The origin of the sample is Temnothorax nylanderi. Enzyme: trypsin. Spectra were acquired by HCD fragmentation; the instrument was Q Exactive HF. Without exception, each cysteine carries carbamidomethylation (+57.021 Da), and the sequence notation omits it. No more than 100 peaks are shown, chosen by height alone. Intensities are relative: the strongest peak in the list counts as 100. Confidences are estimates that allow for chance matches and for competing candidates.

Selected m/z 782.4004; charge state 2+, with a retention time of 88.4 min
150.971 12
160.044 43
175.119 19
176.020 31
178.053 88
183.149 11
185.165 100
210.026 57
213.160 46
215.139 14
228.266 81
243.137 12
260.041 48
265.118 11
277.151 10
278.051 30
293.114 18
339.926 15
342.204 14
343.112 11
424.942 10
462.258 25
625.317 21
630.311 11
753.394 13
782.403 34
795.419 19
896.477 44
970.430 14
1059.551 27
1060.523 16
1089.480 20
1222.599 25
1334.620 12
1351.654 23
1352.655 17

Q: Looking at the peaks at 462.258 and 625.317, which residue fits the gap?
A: The step is 163.059; tyrosine (Y) has residue mass 163.063 and matches it.

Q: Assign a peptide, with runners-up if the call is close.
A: VIEYYTGLYSLDK
Estimated confidence: confident
Lower-ranked matches: none close

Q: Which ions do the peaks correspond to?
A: 185.165 a2, 213.160 b2, 342.204 b3, 462.258 y4, 625.317 y5, 782.403 prec++, 795.419 y7, 896.477 y8, 1059.551 y9, 1222.599 y10, 1334.620 y11-NH3, 1351.654 y11, 1352.655 y11 isotope

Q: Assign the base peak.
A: The annotation at m/z 185.165 is a2, which stands for the first 2 residues (VI), charge 1+, minus CO.